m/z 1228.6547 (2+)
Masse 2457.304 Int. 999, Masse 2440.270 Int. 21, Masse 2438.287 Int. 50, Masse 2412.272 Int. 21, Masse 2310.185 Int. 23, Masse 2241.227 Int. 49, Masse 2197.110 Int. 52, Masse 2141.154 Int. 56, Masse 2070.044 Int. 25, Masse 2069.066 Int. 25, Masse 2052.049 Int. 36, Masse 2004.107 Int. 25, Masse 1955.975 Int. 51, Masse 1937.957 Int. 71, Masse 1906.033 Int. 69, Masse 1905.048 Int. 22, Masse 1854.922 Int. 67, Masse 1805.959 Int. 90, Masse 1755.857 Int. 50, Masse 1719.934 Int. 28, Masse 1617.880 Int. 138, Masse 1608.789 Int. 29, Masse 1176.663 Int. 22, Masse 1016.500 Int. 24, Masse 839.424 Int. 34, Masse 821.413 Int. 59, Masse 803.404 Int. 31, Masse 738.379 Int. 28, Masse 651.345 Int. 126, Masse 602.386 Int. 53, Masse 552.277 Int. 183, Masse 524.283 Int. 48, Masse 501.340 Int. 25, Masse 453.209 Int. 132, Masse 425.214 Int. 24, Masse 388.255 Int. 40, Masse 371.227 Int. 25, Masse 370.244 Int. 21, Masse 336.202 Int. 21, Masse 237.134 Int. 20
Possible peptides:
#1 SEVHVVSTPTKDAAE(cam)FVTIQLK (prob. 0.65)
#2 SEVHVVSTPTK(cam)DAAEFVTIQLK (prob. 0.05)
Peak assignments (best match): 552.28 b5, 1617.88 y14, 453.21 b4, 651.35 b6, 1805.96 y16, 1937.96 b18-H2O, 1854.92 b17, 821.41 b8-H2O, 2141.15 y19, 602.39 y5, 2197.11 b20, 1955.98 b18, 1755.86 b16, 524.28 a5, 388.26 y3, 2052.05 b19-NH3, 839.42 b8, 1608.79 b15, 738.38 b7, 371.23 y3-NH3, 501.34 y4, 2004.11 y18, 2069.07 b19, 425.21 a4, 2310.19 b21, 1176.66 y10, 1905.05 y17, 370.24 y3-H2O, 336.20 VHV internal, 237.13 VH internal

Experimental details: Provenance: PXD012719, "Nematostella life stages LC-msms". The sample originates from Nematostella vectensis. The protease used was trypsin. Acquisition was done on Q Exactive. These are deconvoluted peaks, so an ion of higher charge, the precursor included, can appear at its 1+ m/z.